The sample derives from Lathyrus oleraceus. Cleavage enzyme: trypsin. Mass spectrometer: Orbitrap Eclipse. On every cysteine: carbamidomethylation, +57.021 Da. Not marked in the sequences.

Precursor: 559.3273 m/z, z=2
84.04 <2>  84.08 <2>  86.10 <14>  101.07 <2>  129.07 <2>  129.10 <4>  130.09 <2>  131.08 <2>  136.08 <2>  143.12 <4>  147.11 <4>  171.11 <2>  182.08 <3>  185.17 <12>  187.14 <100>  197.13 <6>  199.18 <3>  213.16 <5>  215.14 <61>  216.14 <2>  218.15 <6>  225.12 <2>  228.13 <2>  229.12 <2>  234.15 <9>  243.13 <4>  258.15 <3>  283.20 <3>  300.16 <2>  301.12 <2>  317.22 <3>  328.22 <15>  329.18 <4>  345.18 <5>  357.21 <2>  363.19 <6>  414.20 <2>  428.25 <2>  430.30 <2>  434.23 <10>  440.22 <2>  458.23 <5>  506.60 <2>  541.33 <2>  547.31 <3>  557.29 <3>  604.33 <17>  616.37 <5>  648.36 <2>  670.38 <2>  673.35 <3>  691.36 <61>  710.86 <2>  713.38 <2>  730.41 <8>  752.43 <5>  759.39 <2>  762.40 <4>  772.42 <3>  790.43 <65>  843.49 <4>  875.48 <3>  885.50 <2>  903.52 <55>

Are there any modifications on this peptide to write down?
None to report.

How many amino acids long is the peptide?
11 residues in total.

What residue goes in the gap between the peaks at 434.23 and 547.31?
For a gap of 113.08, the match is leucine or isoleucine (L/I), with residue mass 113.08.

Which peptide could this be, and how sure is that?
TLIVSGLAESK 99%

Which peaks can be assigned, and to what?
{"y1": 147.11, "y2": 234.15, "y3": 363.19, "y4": 434.23, "y5": 547.31, "y6": 604.33, "y7": 691.36, "y8": 790.43, "y9": 903.52, "b2": 215.14, "b3": 328.22, "y1-18": 129.10, "y1-17": 130.09, "y2-18": 216.14, "y3-18": 345.18, "y7-18": 673.35, "y8-18": 772.42, "y9-18": 885.50, "b2-18": 197.13, "a2": 187.14, "internal GL-28": 143.12, "internal GL": 171.11, "internal IV-28": 185.17, "internal IV": 213.16, "internal SGL": 258.15, "internal SGLA": 329.18, "internal IVSG": 357.21, "immonium E-18": 84.04, "immonium K-17": 84.08, "immonium L/I": 86.10}